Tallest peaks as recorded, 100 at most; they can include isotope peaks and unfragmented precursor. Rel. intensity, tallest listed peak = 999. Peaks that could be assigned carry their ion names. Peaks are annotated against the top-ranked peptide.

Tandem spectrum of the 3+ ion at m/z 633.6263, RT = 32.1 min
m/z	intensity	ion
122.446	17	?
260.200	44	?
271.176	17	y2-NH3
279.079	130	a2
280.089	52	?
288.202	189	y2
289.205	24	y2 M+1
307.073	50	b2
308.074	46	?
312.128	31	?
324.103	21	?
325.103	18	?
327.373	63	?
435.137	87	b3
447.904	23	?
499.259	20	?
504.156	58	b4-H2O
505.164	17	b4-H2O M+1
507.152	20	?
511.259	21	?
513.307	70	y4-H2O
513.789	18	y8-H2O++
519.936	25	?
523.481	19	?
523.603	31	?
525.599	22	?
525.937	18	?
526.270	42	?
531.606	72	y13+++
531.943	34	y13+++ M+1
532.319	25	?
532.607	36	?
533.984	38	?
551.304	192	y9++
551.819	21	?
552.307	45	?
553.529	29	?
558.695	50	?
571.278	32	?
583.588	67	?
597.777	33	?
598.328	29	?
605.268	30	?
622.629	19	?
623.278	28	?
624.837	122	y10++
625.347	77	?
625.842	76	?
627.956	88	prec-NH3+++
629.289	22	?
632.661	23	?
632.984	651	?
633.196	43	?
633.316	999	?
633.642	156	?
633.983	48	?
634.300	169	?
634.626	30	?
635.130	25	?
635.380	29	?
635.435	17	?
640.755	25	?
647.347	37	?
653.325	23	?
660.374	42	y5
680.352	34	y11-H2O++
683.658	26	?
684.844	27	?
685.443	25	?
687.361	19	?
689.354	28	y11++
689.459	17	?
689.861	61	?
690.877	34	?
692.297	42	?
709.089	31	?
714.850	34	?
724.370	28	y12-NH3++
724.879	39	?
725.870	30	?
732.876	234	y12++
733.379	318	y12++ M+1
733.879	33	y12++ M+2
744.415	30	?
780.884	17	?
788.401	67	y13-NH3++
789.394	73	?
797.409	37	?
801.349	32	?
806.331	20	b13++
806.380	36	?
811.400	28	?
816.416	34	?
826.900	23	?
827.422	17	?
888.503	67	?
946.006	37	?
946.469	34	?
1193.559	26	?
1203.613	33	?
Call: C(+39.99)YQSEFGRDLEKDIR
How sure: likely, 75%
Neutral mass: 1897.857 Da

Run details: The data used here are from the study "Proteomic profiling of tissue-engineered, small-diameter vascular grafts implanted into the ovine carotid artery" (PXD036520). Sampled organism(s): Ovis aries. The digest was prepared with trypsin. Run on timsTOF Pro.